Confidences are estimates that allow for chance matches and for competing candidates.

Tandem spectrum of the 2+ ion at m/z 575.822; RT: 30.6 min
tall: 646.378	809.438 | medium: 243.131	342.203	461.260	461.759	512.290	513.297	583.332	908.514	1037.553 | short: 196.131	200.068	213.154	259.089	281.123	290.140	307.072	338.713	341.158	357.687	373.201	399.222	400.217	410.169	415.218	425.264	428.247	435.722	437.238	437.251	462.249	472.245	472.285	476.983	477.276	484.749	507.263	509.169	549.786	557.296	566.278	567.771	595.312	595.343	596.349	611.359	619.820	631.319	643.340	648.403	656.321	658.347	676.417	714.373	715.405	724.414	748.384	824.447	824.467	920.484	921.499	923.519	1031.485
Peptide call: LEVYPTSLTK
Estimated confidence: 0.90
Alternatives: n/a
PTMs: none
Formula: C53H87N11O17
Neutral mass: 1149.629 Da
Residues whose order the peaks leave open: P5-K10
Annotation:
646.38	y6
809.44	y7
908.51	y8
1037.55	y9
243.13	b2
342.20	b3
399.22	int(PTSL)

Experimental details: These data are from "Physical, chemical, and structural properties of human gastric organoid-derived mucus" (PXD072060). The study covers Homo sapiens and Sus scrofa domesticus. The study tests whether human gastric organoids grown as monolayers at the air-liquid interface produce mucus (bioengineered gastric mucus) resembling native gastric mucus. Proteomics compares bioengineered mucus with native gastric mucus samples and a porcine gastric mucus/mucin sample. Cleavage enzyme: trypsin. Spectra were acquired on Bruker Daltonics timsTOF series.